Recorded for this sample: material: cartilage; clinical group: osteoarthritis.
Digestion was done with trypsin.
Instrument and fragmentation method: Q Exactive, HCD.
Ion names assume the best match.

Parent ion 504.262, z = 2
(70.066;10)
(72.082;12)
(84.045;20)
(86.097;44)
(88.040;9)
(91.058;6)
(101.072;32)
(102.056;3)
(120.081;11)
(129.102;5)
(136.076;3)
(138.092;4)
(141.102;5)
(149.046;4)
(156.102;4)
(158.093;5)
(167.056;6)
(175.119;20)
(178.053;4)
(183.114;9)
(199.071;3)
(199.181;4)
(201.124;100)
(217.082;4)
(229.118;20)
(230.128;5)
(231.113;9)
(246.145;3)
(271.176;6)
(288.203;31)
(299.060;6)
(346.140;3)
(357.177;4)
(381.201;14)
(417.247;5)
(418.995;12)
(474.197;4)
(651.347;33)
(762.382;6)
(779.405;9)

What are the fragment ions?
84.045 imm(E-H2O); 86.097 imm(L/I); 88.040 a_1; 101.072 imm(Q); 102.056 imm(E); 120.081 imm(F); 158.093 y_1-NH3; 175.119 y_1; 199.071 int(SE-H2O); 201.124 a_2; 217.082 int(SE); 229.118 b_2; 271.176 y_2-NH3; 288.203 y_2; 357.177 b_3; 381.201 y_6-H2O++; 417.247 y_3; 651.347 y_5; 762.382 y_6-NH3; 779.405 y_6

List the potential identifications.
DLQFSEIR, probability 0.99

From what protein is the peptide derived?
Putative tenascin-XA (TNXA, Q16473), residues 249 to 256 (shared; other genes: 1).

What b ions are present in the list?
b2 and b3.

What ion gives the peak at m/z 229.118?
Peak at m/z 229.118, assigned b_2: the first 2 residues (DL), charge 1+.